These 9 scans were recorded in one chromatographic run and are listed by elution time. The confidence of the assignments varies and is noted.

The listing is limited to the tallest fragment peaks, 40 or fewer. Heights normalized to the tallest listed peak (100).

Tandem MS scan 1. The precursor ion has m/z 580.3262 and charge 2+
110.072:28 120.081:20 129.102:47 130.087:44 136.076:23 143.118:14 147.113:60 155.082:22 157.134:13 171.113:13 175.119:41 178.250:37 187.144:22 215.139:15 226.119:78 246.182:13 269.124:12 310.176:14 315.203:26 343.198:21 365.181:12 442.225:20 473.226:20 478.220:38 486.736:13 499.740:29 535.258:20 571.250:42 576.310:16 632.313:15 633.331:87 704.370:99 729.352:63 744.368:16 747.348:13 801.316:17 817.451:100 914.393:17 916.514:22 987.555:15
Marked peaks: no ion series assigned
Peptide matches: unassigned

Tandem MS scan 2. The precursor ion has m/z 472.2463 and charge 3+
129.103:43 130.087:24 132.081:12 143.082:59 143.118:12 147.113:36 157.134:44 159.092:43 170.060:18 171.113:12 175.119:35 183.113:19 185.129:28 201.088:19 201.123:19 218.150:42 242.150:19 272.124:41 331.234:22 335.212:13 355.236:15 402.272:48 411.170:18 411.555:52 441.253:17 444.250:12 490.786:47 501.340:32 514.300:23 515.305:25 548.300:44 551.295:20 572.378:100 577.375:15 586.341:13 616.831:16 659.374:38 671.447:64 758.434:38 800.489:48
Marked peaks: 147.113 -> y1 +K | 218.150 -> y2 +A | 577.375 -> y5 +LFV | 129.103 -> y1-H2O | 130.087 -> y1-NH3 | 201.123 -> y2-NH3 | 411.170 -> b6-NH3++ | 159.092 -> imm(W)
Peptide matches:
  WQHDRDLFVAK (confidence 0.80)
  another sequence or form (confidence 0.20)
Apparently also in the isolation window: AAEVAVALAK, charge 2, m/z 471.78; its peaks: 143.082 -> b2 | 272.124 -> b3 | 331.234 -> y3 | 402.272 -> y4 | 501.340 -> y5 | 572.378 -> y6 | 671.447 -> y7 | 800.489 -> y8

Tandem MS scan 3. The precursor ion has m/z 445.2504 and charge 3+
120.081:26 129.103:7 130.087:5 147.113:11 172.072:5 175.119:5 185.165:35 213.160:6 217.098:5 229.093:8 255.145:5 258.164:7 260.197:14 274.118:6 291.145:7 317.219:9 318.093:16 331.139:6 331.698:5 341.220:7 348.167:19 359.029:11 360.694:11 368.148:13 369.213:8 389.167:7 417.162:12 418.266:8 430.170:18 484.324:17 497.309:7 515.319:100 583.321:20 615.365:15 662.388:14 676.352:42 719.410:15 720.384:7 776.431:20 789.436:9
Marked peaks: 147.113 -> y1 +K | 662.388 -> b6 | 331.698 -> b6++ | 129.103 -> y1-H2O | 130.087 -> y1-NH3
Peptide matches:
  KYGLLSPEDLAK (confidence 0.45)
  LFRQGQMNVLK (confidence 0.20)
  another sequence or form (confidence 0.35)
More than one sequence is compatible with the scan.
Apparently also in the isolation window: GGGGFPTGLK, charge 2, m/z 445.74; its peaks: 172.072 -> b3 | 229.093 -> b4 | 260.197 -> y2 | 317.219 -> y3 | 418.266 -> y4 | 515.319 -> y5 | 719.410 -> y7 | 776.431 -> y8

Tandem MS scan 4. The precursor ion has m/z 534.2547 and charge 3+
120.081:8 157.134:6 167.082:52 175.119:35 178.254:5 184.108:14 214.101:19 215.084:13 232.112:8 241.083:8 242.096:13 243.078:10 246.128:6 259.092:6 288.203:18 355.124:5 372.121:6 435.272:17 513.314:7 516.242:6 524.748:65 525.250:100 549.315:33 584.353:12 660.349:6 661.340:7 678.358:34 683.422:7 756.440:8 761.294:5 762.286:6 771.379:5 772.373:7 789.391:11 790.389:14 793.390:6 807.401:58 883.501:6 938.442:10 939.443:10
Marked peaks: no ion series assigned
Peptide matches: unknown
Several fragments fit a peptide of similar m/z: QMEENFLR, charge 2, m/z 533.75; its peaks: 175.119 -> y1 | 288.203 -> y2 | 435.272 -> y3 | 549.315 -> y4 | 678.358 -> y5 | 807.401 -> y6 | 938.442 -> y7

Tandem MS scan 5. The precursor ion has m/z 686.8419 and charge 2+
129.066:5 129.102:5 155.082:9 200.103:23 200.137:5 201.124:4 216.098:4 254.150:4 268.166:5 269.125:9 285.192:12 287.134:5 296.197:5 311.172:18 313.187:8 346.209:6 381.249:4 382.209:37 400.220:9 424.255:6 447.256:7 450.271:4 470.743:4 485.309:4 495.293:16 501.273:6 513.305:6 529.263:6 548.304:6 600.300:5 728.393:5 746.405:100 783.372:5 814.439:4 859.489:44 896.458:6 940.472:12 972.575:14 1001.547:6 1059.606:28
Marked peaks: 896.458 -> y8 | 216.098 -> b2 +TN
Peptide matches:
  TNGGFITAVSYKD (confidence 0.55)
  another sequence or form (confidence 0.45)
Apparently also in the isolation window: AGALSIIPTTTGAAK, charge 2, m/z 686.40; its peaks: 129.066 -> b2 | 200.103 -> b3 | 313.187 -> b4 | 346.209 -> y4 | 400.220 -> b5 | 447.256 -> y5 | 513.305 -> b6 | 548.304 -> y6 | 746.405 -> y8 | 859.489 -> y9 | 972.575 -> y10 | 1059.606 -> y11

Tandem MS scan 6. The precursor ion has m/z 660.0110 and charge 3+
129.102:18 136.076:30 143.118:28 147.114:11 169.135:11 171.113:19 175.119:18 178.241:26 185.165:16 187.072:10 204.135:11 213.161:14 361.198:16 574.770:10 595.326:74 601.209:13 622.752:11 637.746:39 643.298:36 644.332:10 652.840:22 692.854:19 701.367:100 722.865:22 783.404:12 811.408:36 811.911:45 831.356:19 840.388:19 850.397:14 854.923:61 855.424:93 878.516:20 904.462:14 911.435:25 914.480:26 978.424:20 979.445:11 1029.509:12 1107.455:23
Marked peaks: 175.119 -> y1 +R | 595.326 -> y11++ | 652.840 -> y12++ +D | 701.367 -> y13++ +P | 811.408 -> y15++ +GY | 854.923 -> y16++ +S | 904.462 -> y17++ +V | 171.113 -> b2 +GL | 644.332 -> y12-NH3++ | 692.854 -> y13-NH3++ | 143.118 -> a2 | 185.165 -> internal-LV-CO | 213.161 -> internal-LV | 136.076 -> imm(Y) | 811.911 -> y15++ isotope | 855.424 -> y16++ isotope
Peptide matches:
  GLVSGYPDGSFRPGQVVSR (confidence 0.90)
Explained intensity: 58%

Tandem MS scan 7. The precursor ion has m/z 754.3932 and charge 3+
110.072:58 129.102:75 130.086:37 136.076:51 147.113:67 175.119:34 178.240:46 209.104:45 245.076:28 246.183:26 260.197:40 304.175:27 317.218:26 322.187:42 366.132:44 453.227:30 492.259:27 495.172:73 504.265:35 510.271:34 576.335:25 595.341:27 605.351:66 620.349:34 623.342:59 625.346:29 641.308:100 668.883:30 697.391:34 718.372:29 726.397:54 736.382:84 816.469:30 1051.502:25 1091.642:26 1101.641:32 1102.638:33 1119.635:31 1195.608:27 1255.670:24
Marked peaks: no ion series assigned
Peptide matches: unassigned

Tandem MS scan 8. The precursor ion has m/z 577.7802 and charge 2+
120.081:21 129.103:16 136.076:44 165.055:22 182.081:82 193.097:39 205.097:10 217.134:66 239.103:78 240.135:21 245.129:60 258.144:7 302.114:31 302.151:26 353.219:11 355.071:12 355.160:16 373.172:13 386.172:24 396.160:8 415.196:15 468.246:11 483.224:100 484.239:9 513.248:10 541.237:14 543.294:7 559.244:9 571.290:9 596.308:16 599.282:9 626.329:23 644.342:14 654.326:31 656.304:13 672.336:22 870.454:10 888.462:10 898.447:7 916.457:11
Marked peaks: no ion series assigned
Peptide matches: unidentified

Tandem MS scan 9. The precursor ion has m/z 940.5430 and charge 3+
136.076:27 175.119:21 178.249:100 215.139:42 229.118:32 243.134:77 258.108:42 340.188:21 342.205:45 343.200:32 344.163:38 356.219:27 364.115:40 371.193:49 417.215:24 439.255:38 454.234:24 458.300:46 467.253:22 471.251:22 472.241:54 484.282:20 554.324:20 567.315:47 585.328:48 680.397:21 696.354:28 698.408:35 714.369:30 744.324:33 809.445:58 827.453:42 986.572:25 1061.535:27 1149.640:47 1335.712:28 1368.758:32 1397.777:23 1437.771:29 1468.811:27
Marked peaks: no ion series assigned
Peptide matches: not identified

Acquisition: organism=Moorella thermoacetica ATCC 39073. The digest was prepared with trypsin. Data were collected with HCD fragmentation on Orbitrap Fusion Lumos.